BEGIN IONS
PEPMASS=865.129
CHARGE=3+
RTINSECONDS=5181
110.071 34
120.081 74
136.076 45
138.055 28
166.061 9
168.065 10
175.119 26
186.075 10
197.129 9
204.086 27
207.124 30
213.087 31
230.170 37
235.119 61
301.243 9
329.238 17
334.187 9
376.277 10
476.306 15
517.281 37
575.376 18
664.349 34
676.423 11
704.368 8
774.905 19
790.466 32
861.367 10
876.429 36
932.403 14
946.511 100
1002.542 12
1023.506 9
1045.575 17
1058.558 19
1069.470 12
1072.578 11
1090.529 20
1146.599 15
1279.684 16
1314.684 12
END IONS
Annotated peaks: 175.119: y1, 946.511: y8, 1045.575: y9, 1279.684: y11, 329.238: b1, 476.306: b2, 575.376: b3, 676.423: b4, 790.466: b5, 1002.542: b7, 1146.599: b9, 1314.684: b11, 774.905: b13++, 301.243: a1, 197.129: internal VP, 207.124: internal PH-CO, 213.087: internal PD, 235.119: internal PH, 334.187: internal PHV, 110.071: imm H, 120.081: imm F, 136.076: imm Y, 230.170: cleaved tag
ID: (+229.16)-VFVTNPDGSPAPHVPVGIQNYR, 99%
Modified residues: a TMT 6/10/11-plex tag on the N-terminus
Formula: C115[13C]4H182N31[15N]O33
Calculated mass: 2592.3652 Da
Intensity explained: 68%
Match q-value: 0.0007
Source protein: Complement C3 (C3, A0A8C0NYP3)
Position in protein: 423-444
Protein's organism: Canis lupus
Measured neutral mass: 2592.365 Da
Order not fixed by the main ion series: P6-D7, G8-S9, P10-A11, P12-H13, P15-Y21

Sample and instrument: The sample originates from Canis lupus familiaris. Sample conditions: material: cerebrospinal fluid. Protein digestion was performed with trypsin. What were the spectra measured on? Q Exactive Plus.